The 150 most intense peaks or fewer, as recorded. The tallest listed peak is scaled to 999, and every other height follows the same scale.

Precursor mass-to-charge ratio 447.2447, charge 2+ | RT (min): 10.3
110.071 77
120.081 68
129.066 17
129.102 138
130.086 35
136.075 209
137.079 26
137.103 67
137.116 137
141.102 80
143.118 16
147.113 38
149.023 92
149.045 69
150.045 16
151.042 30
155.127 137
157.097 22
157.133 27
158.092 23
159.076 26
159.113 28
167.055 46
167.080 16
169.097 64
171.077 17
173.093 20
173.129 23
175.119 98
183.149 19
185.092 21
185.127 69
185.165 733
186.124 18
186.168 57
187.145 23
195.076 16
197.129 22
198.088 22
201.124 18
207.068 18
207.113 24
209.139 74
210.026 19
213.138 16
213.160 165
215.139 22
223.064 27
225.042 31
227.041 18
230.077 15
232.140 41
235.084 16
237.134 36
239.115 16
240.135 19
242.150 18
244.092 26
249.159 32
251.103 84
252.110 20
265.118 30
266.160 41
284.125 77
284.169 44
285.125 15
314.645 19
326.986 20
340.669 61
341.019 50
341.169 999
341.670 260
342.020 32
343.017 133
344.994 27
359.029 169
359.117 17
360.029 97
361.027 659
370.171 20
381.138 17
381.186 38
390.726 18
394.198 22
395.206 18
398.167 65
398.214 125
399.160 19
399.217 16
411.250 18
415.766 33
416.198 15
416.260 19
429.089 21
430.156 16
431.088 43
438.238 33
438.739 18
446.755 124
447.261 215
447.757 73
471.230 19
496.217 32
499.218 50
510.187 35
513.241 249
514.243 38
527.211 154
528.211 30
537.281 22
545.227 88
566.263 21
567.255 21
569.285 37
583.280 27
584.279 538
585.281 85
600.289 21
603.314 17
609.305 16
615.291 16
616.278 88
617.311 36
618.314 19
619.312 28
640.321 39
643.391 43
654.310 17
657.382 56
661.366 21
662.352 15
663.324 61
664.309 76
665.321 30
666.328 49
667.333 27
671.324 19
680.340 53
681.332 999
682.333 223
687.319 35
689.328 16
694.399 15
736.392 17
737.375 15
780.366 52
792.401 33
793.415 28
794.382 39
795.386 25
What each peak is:
- 155.127: y1 +K[+8.0142]
- 284.169: y2 +E
- 398.214: y3 +N
- 513.241: y4 +D
- 584.279: y5 +A
- 681.332: y6 +P
- 341.169: y6^2
- 213.160: b2 +LV
- 137.116: y1-18
- 266.160: y2-18
- 381.186: y3-17
- 496.217: y4-17
- 566.263: y5-18
- 567.255: y5-17
- 663.324: y6-18
- 664.309: y6-17
- 185.165: a2
- 438.238: precursor-18^2
- 141.102: internal-PA-28
- 169.097: internal-PA
- 197.129: internal-VP
- 230.077: internal-DN
- 244.092: internal-NE
- 284.125: internal-PAD
- 398.167: internal-PADN
- 430.156: internal-ADNE
- 527.211: internal-PADNE
- 186.168: a2 iso1
- 341.670: y6^2 iso1
- 399.217: y3 iso1
- 438.739: precursor-18^2 iso1
- 514.243: y4 iso1
- 528.211: internal-PADNE iso1
- 585.281: y5 iso1
- 682.333: y6 iso1
Proposed sequence: LVPADNEK[+8.0142]
P(correct): 99%
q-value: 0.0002
From protein: Dihydrolipoyllysine-residue acetyltransferase component of pyruvate dehydrogenase complex, mitochondrial (DLAT, P10515)
Protein positions: 597-604
Observed mass: 892.475 Da

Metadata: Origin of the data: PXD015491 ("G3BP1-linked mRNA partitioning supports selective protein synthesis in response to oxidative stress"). Taxonomy: Homo sapiens. The study asks how the stress granule nucleator G3BP1 partitions mRNAs and proteins under arsenite-induced oxidative stress in prostate cancer PC-3 cells. For proteomics, APEX proximity labelling compared heavy SILAC cells expressing APEX-G3BP1 with light SILAC cells expressing empty APEX vector, with or without arsenite. Biotinylated proteins were pulled down with streptavidin and the light and heavy samples were mixed per run. Experimental condition: strain: PC-3; material: cells; extract: streptavidin pull-down of APEX-biotinylated proteins; silac mix: light empty-vector APEX control and heavy APEX-G3BP1. The sample was digested using trypsin. Tandem mass spectra were obtained on Orbitrap Fusion Lumos by means of HCD fragmentation.